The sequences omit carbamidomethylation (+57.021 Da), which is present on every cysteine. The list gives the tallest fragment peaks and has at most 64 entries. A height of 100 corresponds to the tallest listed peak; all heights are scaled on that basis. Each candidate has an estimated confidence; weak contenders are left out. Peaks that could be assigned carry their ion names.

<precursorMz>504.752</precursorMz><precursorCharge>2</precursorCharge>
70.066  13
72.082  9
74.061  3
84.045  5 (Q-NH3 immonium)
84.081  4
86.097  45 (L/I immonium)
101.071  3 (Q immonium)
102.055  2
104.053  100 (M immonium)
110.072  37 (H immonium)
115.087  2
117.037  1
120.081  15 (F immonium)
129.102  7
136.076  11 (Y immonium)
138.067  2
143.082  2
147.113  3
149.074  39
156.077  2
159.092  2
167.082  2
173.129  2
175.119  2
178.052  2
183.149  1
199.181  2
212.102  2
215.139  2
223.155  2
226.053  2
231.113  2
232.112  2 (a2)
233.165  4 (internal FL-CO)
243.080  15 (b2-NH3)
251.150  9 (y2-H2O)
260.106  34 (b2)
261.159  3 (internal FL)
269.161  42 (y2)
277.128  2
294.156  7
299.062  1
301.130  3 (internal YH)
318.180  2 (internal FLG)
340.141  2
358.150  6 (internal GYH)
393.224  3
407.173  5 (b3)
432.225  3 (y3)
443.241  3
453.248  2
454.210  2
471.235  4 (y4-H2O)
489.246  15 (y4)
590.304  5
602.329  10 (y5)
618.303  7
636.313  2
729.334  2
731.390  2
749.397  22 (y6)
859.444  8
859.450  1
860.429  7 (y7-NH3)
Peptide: MQFLGYHL [confident]
Modified residues: none; Molecular formula: C48H69N11O11S; Theoretical neutral mass: 1007.4899 Da; Intensity explained: 71%; Bonds covered: 5 of 7; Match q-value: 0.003; Protein match: Vitellogenin (NEMVEDRAFT_v1g205229, A7S177); Location: 752-759; Measured neutral mass: 1007.489 Da; Stretches of unproven order: M1-Q2, H7-L8

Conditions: Material from Nematostella vectensis was analysed. Digestion protease: trypsin. The instrument used was Q Exactive. These are deconvoluted peaks, so an ion of higher charge, the precursor included, can appear at its 1+ m/z.